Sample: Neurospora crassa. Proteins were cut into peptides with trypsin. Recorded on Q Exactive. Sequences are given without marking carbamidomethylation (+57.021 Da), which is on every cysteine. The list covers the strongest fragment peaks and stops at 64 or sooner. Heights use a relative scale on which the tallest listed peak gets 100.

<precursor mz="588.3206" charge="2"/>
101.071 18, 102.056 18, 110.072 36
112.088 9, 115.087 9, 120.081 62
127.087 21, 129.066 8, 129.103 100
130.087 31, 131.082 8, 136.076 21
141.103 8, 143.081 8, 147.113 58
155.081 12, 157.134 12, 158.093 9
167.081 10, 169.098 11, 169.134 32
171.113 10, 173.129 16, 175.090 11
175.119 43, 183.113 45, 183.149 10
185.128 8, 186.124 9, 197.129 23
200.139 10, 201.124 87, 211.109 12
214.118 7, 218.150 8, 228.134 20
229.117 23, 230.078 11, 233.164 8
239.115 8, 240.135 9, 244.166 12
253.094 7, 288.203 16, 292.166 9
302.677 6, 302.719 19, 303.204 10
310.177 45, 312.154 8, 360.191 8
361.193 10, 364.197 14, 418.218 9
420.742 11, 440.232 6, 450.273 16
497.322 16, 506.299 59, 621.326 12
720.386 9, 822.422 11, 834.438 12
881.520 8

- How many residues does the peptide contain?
  Length: 10 residues.

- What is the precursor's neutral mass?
  It comes to 1174.627 Da, via (m/z − 1.00728) × 2.

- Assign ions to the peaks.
  m/z 102.06: a1
m/z 129.10: y1-H2O
m/z 130.09: y1-NH3
m/z 136.08: immonium Y
m/z 147.11: y1
m/z 201.12: a2
m/z 211.11: b2-H2O
m/z 229.12: b2
m/z 292.17: y2-H2O
m/z 310.18: y2
m/z 312.15: internal-VDP
m/z 360.19: internal-PVY
m/z 506.30: y4
m/z 621.33: y5
m/z 834.44: y7

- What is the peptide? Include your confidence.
  * EVLNVDPVYK - 0.99

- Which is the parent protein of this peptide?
  Fatty acid synthase subunit alpha (cel-1, V5IMT9), residues 476 to 485.

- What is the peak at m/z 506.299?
  m/z 506.299: y4, the last 4 residues (PVYK), charge 1+.

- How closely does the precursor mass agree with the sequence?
  Calculated m/z: 588.3190; error: +2.8 ppm.

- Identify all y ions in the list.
  y1, y2, y4, y5 and y7.